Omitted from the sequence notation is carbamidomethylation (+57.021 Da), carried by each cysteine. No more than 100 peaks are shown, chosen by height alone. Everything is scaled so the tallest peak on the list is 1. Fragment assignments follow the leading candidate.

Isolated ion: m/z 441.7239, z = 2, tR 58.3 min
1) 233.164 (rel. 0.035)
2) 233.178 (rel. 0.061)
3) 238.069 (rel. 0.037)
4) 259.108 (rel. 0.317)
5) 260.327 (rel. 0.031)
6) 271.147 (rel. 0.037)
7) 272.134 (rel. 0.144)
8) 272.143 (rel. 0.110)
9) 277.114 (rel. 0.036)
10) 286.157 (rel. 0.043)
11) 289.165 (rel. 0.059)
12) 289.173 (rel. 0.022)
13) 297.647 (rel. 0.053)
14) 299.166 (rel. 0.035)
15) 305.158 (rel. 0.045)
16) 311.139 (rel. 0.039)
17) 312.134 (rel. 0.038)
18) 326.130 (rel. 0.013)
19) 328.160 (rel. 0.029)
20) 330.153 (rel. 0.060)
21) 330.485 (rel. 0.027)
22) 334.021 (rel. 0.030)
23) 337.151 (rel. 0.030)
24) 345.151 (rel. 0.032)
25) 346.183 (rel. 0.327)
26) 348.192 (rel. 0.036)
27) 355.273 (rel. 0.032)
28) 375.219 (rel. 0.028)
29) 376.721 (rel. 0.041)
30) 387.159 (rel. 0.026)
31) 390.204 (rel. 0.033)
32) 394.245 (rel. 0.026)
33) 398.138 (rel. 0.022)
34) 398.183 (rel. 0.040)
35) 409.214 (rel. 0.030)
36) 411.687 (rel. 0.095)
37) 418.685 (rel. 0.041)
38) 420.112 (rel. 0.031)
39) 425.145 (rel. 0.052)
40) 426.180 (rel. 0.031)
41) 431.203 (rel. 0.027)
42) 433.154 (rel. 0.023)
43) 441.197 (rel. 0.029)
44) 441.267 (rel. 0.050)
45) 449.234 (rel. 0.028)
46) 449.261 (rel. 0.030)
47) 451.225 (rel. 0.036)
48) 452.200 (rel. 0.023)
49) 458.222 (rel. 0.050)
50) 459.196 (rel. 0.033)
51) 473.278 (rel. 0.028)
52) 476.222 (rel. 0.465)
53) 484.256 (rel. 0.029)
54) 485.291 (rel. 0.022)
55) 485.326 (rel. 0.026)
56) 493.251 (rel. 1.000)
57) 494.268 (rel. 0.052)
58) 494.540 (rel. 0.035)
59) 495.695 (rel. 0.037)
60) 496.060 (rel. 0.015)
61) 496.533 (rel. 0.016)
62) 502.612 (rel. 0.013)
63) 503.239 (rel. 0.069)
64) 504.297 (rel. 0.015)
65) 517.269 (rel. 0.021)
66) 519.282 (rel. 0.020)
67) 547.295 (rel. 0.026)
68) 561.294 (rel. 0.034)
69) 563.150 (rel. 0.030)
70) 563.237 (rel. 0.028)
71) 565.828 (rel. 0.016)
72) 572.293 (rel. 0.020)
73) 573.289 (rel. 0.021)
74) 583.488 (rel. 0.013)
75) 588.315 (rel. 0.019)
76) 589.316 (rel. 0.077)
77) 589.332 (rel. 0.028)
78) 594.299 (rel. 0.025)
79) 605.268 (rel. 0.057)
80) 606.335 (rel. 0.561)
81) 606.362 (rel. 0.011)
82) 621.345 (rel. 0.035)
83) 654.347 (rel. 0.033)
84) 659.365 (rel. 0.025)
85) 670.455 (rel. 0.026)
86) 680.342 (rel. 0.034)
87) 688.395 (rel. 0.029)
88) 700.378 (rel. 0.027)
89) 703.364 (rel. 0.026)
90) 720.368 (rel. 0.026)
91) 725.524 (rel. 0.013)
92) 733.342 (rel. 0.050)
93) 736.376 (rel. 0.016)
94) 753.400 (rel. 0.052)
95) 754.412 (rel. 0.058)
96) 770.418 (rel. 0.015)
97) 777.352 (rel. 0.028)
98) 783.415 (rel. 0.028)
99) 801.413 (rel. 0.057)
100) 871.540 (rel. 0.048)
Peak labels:
289.165 y(2)
346.183 y(3)
493.251 y(4)
606.335 y(5)
753.400 y(6)
277.114 b(2)
390.204 b(3)
594.299 b(5)
272.134 y(2)-NH3
476.222 y(4)-NH3
589.316 y(5)-NH3
736.376 y(6)-NH3
259.108 b(2)-H2O
Rank 1: (+42.01)-SFLFGNR
Probability: 98%
Modified residues: acetylation on the N-terminus
Elemental formula: C41H59N11O11
Intensity explained: 52%
Cleavages seen: 5 of 6
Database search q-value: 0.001

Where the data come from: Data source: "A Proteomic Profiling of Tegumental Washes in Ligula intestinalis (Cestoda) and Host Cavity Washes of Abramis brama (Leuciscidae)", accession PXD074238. The study characterises the host–parasite interface between Ligula intestinalis plerocercoids and their fish host, the common bream. Proteomes of tegumental washes from the parasite surface and of body cavity washes from infected and uninfected bream were compared, with each sample run in duplicate. Experimental condition: extract: PBS wash with protease inhibitors. Proteins were proteolysed with trypsin. Acquisition was done on timsTOF Pro.